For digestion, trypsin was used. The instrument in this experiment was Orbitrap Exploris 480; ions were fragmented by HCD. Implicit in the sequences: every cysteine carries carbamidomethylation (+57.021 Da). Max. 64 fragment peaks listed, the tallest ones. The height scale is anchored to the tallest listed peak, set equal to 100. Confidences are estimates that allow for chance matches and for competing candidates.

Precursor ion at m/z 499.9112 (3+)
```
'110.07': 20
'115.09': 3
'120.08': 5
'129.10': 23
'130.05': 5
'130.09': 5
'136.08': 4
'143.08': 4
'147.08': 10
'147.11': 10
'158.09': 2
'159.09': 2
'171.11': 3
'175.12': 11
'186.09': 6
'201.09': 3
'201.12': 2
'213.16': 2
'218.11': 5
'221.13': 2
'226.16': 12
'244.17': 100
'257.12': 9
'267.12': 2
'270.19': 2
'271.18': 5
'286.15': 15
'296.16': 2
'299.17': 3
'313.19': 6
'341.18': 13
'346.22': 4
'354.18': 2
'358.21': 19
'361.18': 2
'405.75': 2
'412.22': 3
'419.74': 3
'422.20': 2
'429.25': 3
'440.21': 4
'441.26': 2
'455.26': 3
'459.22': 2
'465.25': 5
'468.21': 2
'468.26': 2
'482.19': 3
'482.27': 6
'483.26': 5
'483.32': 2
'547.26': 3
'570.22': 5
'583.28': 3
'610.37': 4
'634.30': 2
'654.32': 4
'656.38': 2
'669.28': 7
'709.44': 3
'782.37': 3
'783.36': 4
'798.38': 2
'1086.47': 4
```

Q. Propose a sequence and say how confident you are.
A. LGQISSEEADSHPK
Confidence: 0.99
Other possibilities: none

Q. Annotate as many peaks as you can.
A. 110.07 is imm H, 129.10 is y(1)-H2O, 130.09 is y(1)-NH3, 147.11 is y(1), 171.11 is b(2), 226.16 is y(2)-H2O, 244.17 is y(2), 271.18 is a(3), 299.17 is b(3), 468.26 is y(4), 583.28 is y(5), 654.32 is y(6), 783.36 is y(7), 1086.47 is y(10)

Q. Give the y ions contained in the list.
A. y1, y2, y4, y5, y6, y7 and y10.

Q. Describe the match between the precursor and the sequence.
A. Compared with the calculated m/z (499.9108), the error amounts to +0.7 ppm.